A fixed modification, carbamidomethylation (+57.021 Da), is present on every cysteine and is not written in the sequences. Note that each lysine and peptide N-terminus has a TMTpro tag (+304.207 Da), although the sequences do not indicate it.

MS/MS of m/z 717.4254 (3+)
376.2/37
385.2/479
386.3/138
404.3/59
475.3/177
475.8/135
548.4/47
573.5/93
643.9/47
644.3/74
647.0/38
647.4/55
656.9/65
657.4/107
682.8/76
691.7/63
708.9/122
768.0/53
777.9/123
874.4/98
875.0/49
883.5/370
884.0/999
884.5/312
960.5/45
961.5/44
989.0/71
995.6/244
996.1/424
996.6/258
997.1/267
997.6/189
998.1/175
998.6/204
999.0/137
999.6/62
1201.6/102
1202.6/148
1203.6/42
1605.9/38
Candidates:
  VLKPVFTCPDPIR | very strong, 99%
Mods: only the fixed ones | Calculated mass: 2149.2579 Da | Cleavages seen: 7 of 12 | From protein: Glutamine synthetase (KY5_2206, A0A291Q710) | Protein's organism: Streptomyces formicae
Peaks accounted for:
884.0  b10(2+)
385.2  y3
475.3  b3(2+)
386.3  y3+i
777.9  b8(2+)
1201.6  y10
874.4  y12(2+) or b10-H2O(2+)
573.5  b5(2+)
989.0  b12(2+)
404.3  b1
647.4  b6(2+)
376.2  a1

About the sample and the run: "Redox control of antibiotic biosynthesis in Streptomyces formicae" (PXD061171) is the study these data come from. Derived from Streptomyces formicae. Sample details: material: whole-cell biomass; medium: SFM agar; time: 5 days growth. The proteins were cleaved with trypsin. Spectra were recorded on Orbitrap Eclipse using CID fragmentation. Low-resolution MS/MS; allow 0.5 m/z on fragment masses.